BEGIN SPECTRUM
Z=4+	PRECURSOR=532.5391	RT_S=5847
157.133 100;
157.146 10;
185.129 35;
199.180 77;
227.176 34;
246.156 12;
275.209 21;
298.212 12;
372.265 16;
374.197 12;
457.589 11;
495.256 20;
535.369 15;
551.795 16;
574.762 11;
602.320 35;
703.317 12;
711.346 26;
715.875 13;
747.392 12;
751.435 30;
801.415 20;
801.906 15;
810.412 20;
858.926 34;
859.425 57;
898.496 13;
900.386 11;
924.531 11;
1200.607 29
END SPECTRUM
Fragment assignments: a2 (199.180); y15(2+) iso1 (859.425); y15(2+) (858.926); b2 (227.176); y6 (751.435); y10 (1200.607); y2 (275.209); y14(2+) (801.415); y4 (535.369); y7 (898.496); b3 (298.212)
Peptide: IIALDGDTKNSTFSELFKK
Certainty: 0.99
Mods: none
Calculated monoisotopic mass: 2126.1259 Da
Precursor mass error: +0.6 ppm
Intensity explained: 46%
Backbone bonds with an ion: 9 of 18
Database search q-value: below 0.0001
Protein: Transketolase (Tkt, P40142)
Protein positions: 335-353
Organism: Mus musculus

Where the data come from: The sample originates from Mus musculus. Protein cleavage by trypsin. Instrument and fragmentation method: Orbitrap Exploris 480, HCD.